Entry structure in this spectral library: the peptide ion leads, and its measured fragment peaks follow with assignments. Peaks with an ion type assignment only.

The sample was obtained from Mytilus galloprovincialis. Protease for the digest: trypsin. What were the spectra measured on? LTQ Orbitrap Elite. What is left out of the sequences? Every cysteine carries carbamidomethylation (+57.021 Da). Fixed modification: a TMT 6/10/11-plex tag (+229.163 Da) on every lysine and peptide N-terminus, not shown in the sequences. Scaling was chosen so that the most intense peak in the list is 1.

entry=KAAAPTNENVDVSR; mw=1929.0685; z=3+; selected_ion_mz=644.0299
175.119 = 0.20 "y1+", 230.170 = 1.00 "tag ion", 245.124 = 0.13 "y2-NH3+", 329.146 = 0.08 "int(NVD)"
361.219 = 0.63 "y3+", 476.246 = 0.12 "y4+", 587.426 = 0.09 "b1+", 658.465 = 0.11 "b2+"
689.357 = 0.20 "y6+", 729.502 = 0.20 "b3+", 818.402 = 0.16 "y7+", 932.439 = 0.39 "y8+"
1113.521 = 0.12 "y10-NH3+", 1130.543 = 0.45 "y10+", 1201.575 = 0.40 "y11+", 1272.616 = 0.15 "y12+"
1343.650 = 0.19 "y13+"
Estimated confidence: almost certain, 99%

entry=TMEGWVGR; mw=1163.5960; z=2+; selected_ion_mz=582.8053
112.087 = 0.12 "imm R-NH3", 158.092 = 0.19 "y1-NH3+", 175.119 = 0.54 "y1+", 215.114 = 0.15 "y2-NH3+"
230.169 = 0.99 "tag ion", 232.140 = 0.16 "y2+", 303.222 = 0.18 "a1+", 331.216 = 0.25 "b1+"
462.257 = 0.13 "b2+", 574.309 = 0.37 "y5+", 591.299 = 0.28 "b3+", 648.320 = 0.95 "b4+"
703.345 = 0.10 "y6+", 806.404 = 0.76 "a5+", 834.397 = 1.00 "b5+", 933.472 = 0.17 "b6+"
Estimated confidence: almost certain, 99%